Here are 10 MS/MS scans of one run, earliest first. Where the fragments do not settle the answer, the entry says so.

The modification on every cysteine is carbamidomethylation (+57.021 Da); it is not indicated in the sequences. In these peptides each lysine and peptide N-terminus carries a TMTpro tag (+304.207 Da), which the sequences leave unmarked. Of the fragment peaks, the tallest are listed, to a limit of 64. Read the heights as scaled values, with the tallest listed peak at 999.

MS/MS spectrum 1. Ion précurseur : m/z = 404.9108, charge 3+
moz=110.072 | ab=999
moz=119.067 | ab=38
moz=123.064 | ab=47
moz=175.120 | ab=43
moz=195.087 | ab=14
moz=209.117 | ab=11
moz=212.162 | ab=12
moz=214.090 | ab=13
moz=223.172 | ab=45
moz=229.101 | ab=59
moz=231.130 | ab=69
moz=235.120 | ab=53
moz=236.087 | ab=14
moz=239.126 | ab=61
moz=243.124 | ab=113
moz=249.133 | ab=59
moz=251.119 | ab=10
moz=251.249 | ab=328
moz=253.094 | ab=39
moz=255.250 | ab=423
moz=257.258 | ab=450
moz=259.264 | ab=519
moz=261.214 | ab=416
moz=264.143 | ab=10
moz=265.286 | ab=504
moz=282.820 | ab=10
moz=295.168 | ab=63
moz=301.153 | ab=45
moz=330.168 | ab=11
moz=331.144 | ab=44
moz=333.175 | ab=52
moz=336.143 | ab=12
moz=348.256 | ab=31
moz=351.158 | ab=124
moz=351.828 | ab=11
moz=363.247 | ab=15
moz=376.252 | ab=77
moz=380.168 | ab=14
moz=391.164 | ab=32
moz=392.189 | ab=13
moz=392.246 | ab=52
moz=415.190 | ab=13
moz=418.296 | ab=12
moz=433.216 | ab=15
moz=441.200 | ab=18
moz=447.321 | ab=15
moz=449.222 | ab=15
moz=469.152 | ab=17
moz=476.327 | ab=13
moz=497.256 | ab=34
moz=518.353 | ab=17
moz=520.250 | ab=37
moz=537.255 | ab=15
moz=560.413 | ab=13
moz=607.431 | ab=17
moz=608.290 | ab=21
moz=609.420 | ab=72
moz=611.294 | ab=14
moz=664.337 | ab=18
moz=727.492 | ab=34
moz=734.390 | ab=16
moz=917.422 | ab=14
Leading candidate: ALGLQHNR
Probability: 0.70
Peaks accounted for: {"110.072": "Imm-H", "175.120": "y1", "348.256": "a1", "376.252": "b1", "380.168": "internal-QHN", "518.353": "a3", "537.255": "y4-NH3"}

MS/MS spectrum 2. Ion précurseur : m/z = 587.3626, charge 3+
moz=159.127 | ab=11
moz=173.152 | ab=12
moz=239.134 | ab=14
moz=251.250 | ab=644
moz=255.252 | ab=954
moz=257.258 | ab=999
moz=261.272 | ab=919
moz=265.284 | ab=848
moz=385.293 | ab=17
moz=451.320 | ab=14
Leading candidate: KDNETIK
Probability: 0.60
Peaks accounted for: {"451.320": "y1"}

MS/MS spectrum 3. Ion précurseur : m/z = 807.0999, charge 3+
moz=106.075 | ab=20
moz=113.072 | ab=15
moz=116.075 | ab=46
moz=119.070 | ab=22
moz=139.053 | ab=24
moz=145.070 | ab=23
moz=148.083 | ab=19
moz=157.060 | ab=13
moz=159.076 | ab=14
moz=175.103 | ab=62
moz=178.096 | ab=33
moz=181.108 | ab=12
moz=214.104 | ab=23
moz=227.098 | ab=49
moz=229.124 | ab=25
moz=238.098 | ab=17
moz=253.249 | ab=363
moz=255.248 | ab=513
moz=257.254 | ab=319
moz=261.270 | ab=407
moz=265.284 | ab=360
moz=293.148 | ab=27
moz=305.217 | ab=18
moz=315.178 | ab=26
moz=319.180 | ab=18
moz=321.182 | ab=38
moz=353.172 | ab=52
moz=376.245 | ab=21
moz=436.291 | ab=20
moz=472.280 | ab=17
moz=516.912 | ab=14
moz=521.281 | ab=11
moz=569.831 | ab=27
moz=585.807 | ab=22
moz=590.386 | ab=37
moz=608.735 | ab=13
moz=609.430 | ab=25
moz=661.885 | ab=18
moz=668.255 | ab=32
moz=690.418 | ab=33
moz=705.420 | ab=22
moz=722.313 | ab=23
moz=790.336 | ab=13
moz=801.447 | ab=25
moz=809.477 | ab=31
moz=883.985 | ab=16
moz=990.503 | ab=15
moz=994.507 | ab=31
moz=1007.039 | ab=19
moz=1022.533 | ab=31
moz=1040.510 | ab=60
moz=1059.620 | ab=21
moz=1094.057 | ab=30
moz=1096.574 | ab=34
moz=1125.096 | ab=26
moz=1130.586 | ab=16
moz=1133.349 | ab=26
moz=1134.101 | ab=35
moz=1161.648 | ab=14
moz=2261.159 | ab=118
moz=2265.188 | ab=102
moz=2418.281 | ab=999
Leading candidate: ASSSSASSAGALESSLDRK
Probability: 0.60
Peaks accounted for: {"305.217": "intact tag", "376.245": "b1", "569.831": "y7²⁺", "590.386": "y2-NH3", "661.885": "y9²⁺", "705.420": "y3-NH3", "1022.533": "y18²⁺", "1040.510": "b9"}

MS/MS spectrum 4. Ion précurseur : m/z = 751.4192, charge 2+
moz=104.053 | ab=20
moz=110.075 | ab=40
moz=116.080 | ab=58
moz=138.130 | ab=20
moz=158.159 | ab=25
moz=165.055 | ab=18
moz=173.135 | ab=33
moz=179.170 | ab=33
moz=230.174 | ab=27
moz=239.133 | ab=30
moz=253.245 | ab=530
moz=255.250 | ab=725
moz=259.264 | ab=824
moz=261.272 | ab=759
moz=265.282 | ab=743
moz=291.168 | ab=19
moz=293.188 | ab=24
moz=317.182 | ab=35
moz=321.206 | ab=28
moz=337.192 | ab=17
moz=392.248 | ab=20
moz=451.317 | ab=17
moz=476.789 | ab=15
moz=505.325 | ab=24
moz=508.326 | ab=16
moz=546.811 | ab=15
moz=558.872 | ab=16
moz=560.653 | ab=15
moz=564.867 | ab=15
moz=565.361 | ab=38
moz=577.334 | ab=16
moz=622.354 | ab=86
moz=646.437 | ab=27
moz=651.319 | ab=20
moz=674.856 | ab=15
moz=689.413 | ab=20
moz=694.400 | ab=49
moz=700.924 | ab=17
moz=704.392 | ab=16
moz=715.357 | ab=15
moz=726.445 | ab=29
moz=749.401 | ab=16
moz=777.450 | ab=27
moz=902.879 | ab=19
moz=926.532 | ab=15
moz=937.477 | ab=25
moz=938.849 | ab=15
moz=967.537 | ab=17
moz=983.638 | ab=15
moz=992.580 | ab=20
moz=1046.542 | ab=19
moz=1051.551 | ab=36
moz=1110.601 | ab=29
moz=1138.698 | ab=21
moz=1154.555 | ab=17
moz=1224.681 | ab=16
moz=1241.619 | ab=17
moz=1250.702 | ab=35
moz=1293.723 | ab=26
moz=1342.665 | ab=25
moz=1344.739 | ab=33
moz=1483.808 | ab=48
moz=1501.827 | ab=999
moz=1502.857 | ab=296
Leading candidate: SVMWENK
Probability: 0.90
Peaks accounted for: {"104.053": "Imm-M", "392.248": "b1", "451.317": "y1", "565.361": "y2", "622.354": "b3", "694.400": "y3", "937.477": "b5", "1110.601": "y6", "1501.827": "p"}

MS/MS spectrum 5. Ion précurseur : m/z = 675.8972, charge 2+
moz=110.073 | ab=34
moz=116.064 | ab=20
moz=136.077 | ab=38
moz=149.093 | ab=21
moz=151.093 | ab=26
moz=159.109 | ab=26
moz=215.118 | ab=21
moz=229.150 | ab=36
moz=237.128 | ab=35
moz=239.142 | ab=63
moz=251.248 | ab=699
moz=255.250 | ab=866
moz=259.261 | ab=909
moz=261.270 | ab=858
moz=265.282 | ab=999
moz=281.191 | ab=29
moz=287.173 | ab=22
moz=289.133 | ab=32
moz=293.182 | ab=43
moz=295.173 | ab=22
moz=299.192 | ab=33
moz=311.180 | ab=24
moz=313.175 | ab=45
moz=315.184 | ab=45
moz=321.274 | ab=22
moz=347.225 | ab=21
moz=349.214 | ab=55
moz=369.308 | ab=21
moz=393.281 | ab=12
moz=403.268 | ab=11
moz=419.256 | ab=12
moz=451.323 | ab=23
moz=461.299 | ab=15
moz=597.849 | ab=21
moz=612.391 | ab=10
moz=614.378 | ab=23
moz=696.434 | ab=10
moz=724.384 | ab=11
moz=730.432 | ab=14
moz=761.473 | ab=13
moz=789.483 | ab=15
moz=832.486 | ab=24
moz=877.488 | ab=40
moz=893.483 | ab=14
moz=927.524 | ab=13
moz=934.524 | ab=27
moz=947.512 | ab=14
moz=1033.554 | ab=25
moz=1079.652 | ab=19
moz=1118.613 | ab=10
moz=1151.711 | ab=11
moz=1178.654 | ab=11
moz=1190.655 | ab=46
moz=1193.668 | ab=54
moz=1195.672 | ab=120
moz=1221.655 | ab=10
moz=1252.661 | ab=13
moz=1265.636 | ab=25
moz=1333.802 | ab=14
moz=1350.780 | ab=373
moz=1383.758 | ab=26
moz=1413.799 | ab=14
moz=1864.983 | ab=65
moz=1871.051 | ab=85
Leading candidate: LGVSSELVSR
Probability: 0.60
Peaks accounted for: {"730.432": "b5-H2O", "877.488": "b6"}

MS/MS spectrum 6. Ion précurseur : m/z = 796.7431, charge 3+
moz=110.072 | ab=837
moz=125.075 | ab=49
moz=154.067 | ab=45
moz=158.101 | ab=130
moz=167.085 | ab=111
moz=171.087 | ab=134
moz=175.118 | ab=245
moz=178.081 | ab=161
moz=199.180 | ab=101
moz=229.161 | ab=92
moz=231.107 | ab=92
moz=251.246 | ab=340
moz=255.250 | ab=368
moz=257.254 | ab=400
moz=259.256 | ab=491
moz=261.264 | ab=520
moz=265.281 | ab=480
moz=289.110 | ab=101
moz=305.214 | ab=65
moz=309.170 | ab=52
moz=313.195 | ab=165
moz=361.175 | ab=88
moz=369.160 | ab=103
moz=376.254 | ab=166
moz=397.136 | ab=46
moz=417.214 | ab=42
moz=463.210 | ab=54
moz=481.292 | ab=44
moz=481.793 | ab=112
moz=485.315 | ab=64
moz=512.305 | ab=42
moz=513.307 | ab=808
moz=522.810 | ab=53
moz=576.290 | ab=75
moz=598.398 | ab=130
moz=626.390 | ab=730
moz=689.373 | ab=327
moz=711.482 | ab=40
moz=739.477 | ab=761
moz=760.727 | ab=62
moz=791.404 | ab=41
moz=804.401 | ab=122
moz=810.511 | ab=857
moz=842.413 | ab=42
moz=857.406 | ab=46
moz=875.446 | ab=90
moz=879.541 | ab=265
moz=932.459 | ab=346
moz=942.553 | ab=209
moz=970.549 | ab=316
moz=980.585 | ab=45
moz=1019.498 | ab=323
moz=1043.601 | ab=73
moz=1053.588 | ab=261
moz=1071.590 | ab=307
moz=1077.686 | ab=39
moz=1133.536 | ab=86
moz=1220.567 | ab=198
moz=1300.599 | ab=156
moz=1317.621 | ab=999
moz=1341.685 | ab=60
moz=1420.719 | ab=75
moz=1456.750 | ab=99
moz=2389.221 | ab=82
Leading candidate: AHILACTPSNSGADLLCQR
Probability: 0.99
Peaks accounted for: {"110.072": "Imm-H", "175.118": "y1", "305.214": "intact tag", "376.254": "b1", "463.210": "y3", "485.315": "a2", "513.307": "b2", "576.290": "y4", "598.398": "a3", "626.390": "b3", "689.373": "y5", "711.482": "a4", "739.477": "b4", "804.401": "y6", "810.511": "b5", "875.446": "y7", "932.459": "y8", "942.553": "a6", "970.549": "b6", "1019.498": "y9", "1043.601": "a7", "1053.588": "b7-H2O", "1071.590": "b7", "1133.536": "y10", "1220.567": "y11", "1300.599": "y12-NH3", "1317.621": "y12", "1456.750": "b11"}

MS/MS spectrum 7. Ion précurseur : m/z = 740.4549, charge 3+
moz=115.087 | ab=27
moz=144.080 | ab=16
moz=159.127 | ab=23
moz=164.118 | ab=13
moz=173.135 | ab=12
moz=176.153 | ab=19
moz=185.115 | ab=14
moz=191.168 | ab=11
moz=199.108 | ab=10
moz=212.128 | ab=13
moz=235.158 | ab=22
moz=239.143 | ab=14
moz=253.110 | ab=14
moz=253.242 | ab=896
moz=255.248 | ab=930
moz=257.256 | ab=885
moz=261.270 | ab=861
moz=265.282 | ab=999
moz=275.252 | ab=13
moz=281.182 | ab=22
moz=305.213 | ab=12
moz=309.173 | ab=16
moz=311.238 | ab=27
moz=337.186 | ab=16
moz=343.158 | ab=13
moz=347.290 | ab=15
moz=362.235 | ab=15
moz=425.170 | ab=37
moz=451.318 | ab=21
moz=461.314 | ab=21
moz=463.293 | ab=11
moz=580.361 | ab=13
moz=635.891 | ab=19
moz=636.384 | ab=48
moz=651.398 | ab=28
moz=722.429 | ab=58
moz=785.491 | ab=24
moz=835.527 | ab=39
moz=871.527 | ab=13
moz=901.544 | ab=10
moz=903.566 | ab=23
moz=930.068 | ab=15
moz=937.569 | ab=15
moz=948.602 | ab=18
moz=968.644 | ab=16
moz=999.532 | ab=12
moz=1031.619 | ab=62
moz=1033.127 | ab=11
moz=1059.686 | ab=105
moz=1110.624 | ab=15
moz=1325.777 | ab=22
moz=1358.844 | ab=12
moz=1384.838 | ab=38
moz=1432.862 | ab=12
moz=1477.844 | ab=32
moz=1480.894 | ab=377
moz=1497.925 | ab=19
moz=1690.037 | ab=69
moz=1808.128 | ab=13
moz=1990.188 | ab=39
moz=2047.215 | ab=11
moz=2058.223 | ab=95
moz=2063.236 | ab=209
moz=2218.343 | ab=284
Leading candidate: GPAPKPDLLAAEK
Probability: 0.90
Peaks accounted for: {"305.213": "intact tag", "362.235": "b1", "451.318": "y1", "580.361": "y2", "636.384": "b7²⁺", "651.398": "y3", "722.429": "y4", "835.527": "y5", "948.602": "y6", "1059.686": "b5", "1384.838": "b8", "1480.894": "b9-NH3", "1497.925": "b9", "1690.037": "y10"}

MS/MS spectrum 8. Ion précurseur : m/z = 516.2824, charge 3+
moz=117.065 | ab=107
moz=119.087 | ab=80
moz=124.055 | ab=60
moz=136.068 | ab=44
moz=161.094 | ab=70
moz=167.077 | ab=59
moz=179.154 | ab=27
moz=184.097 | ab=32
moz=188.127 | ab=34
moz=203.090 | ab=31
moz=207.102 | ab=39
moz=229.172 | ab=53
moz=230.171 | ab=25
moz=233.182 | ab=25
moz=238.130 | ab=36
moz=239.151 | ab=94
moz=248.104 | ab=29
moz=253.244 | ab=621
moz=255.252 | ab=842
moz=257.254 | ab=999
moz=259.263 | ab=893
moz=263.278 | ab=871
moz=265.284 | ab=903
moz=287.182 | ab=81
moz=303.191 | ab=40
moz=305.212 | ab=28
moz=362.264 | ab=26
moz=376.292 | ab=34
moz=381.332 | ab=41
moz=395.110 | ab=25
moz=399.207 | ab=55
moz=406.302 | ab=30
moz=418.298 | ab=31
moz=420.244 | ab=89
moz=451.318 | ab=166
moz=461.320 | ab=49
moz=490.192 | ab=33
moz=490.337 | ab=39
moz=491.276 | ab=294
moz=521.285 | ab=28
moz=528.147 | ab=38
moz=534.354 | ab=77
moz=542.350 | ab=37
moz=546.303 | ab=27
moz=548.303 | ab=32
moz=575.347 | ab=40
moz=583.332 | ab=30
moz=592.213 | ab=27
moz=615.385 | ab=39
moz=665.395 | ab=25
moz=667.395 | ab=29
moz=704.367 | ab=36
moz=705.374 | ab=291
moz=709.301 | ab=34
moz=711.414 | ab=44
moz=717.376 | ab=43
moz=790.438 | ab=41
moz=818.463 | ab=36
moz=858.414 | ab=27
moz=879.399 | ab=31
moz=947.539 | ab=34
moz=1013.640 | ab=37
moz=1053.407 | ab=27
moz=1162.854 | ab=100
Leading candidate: DAVDLM[Oxidation]MK
Probability: 0.55
Competing matches: DAVDLMM[Oxidation]K (prob. 0.35)
Localization is not certain.
Peaks accounted for, taking the likeliest candidate: {"305.212": "intact tag", "420.244": "b1", "451.318": "y1", "491.276": "b2", "665.395": "y3-CH4SO", "705.374": "b4", "818.463": "b5"}

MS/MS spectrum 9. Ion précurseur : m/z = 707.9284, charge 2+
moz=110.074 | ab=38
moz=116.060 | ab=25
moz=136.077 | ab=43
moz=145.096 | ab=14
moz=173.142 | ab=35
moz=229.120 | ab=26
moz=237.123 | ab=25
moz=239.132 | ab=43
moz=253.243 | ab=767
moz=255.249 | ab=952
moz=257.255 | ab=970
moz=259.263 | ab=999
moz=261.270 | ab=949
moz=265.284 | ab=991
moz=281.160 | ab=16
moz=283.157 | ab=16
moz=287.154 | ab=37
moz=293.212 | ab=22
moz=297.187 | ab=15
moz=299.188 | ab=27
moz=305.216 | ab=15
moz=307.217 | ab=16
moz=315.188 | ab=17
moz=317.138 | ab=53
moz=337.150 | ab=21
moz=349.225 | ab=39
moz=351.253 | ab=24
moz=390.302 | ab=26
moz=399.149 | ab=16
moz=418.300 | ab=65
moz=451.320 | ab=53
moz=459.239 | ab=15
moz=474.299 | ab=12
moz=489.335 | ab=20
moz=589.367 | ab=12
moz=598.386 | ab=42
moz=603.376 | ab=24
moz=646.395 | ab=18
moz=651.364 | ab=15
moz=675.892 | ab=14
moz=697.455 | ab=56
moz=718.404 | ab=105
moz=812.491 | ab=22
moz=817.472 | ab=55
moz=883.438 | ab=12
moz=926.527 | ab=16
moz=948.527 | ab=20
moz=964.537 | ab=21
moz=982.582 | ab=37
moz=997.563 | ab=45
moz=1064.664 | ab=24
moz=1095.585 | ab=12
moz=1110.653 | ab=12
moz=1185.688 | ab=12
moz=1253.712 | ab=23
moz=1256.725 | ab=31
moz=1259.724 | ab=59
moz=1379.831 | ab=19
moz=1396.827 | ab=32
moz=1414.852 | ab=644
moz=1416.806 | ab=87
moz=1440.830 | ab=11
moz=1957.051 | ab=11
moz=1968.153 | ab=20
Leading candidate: IANDVFK
Probability: 0.90
Peaks accounted for: {"305.216": "intact tag", "390.302": "a1", "418.300": "b1", "451.320": "y1", "489.335": "b2", "598.386": "y2", "603.376": "b3", "697.455": "y3", "718.404": "b4", "812.491": "y4", "817.472": "b5", "926.527": "y5", "964.537": "b6", "997.563": "y6", "1414.852": "p"}

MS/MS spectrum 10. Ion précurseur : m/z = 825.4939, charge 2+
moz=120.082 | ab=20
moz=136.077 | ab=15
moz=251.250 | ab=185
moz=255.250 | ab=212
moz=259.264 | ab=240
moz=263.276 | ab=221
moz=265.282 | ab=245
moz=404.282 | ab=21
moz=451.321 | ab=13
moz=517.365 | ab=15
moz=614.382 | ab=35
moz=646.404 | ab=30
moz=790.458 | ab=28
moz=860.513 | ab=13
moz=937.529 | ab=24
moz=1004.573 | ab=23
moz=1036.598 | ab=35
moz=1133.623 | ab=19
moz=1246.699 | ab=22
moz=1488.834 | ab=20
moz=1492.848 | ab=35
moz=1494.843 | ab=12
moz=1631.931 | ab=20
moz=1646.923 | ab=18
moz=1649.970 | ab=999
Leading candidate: VIEGSFVYK
Probability: 0.90
Peaks accounted for: {"120.082": "Imm-F", "136.077": "Imm-Y", "404.282": "b1", "451.321": "y1", "517.365": "b2", "614.382": "y2", "646.404": "b3", "790.458": "b5", "860.513": "y4", "937.529": "b6", "1004.573": "y6", "1036.598": "b7", "1133.623": "y7", "1246.699": "y8", "1649.970": "p"}

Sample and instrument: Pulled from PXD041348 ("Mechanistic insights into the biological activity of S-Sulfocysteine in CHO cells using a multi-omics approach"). Species sampled: Cricetulus griseus. Experimental condition: run type: fraction series; strain: CHO-K1 GS; material: cells; extract: tryptic peptides, high pH reversed-phase fraction; fraction: fraction 3. The peptides result from digestion with trypsin. Instrument | timsTOF Pro.